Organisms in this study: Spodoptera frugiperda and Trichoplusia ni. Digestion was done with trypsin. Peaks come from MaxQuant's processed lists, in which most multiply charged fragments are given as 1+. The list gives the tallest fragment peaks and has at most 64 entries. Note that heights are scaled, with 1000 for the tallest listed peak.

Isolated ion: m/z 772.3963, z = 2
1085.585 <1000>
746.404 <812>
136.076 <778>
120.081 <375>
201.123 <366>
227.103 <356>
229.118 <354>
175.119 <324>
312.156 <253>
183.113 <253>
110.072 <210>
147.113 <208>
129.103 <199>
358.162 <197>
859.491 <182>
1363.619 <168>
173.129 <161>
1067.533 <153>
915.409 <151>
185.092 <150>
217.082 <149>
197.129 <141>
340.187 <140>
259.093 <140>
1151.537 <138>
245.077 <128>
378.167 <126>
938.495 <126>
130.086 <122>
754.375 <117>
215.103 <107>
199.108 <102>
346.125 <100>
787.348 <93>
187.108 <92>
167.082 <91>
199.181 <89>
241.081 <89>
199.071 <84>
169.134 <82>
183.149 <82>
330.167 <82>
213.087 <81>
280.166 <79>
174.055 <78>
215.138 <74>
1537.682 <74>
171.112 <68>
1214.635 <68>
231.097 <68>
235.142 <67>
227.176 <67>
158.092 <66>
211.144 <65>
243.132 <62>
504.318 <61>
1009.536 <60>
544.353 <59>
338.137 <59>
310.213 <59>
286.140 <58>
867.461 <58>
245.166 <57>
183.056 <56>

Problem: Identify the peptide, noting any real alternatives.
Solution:
1) LSEEPEIPVLMMR	99%

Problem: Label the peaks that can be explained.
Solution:
mz,ion
158.092,y1-NH3
173.129,a2
175.119,y1
183.113,b2-H2O
201.123,b2
310.213,int. IPV
312.156,b3-H2O
330.167,b3
340.187,int. PEI
346.125,int. SEE
746.404,y6
859.491,y7
1085.585,y9
1214.635,y10

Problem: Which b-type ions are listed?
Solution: b2 and b3.

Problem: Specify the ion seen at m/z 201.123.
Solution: The signal at m/z 201.123 corresponds to b2, namely the first 2 residues (LS), charge 1+.